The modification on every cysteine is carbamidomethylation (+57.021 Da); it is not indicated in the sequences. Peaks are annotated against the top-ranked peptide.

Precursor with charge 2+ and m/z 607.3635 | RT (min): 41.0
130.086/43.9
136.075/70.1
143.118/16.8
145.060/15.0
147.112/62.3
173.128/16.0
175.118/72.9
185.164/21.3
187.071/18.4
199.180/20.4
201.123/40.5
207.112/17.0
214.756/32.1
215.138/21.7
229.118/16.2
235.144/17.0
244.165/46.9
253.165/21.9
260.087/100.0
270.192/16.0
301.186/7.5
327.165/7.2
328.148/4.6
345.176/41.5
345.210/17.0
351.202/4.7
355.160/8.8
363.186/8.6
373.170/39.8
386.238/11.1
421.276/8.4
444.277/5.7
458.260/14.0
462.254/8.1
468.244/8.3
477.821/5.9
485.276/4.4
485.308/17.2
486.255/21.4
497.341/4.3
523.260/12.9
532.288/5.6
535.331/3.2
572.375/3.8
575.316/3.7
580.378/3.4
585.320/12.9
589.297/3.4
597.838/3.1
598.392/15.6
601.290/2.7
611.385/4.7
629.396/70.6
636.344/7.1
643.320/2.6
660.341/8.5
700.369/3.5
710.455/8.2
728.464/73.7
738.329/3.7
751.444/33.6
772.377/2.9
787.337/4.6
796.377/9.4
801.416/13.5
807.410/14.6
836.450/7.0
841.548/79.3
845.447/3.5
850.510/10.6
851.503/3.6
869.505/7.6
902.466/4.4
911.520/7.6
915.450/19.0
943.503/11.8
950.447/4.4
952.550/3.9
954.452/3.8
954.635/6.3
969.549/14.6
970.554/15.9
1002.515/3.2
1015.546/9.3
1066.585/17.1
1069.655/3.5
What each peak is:
147.112 y1
244.165 y2
345.210 y3
444.277 y4
572.375 y5
629.396 y6
728.464 y7
841.548 y8
421.276 y8^2
954.635 y9
477.821 y9^2
1069.655 y10
535.331 y10^2
145.060 b2
260.087 b3
373.170 b4
486.255 b5
585.320 b6
869.505 b9
970.554 b10
130.086 y1-NH3
611.385 y6-H2O
710.455 y7-H2O
355.160 b4-H2O
468.244 b5-H2O
851.503 b9-H2O
952.550 b10-H2O
345.176 a4
458.260 a5
173.128 internal-VT-CO
201.123 internal-VT
229.118 internal-DI
386.238 internal-GKVT
Sequences that fit:
* SGDILVGKVTPK (0.99)
Mods: none | Precursor error: +3.8 ppm | Share of listed intensity explained: 55% | Backbone bonds with an ion: 10 of 11 | Observed mass: 1212.712 Da

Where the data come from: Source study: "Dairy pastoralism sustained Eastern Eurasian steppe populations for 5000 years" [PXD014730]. Experimental condition: organism: Homo sapiens (ancient); material: dental calculus; extract: demineralized, SP3 protein extraction. Digestion protease: trypsin. Instrument: Q Exactive.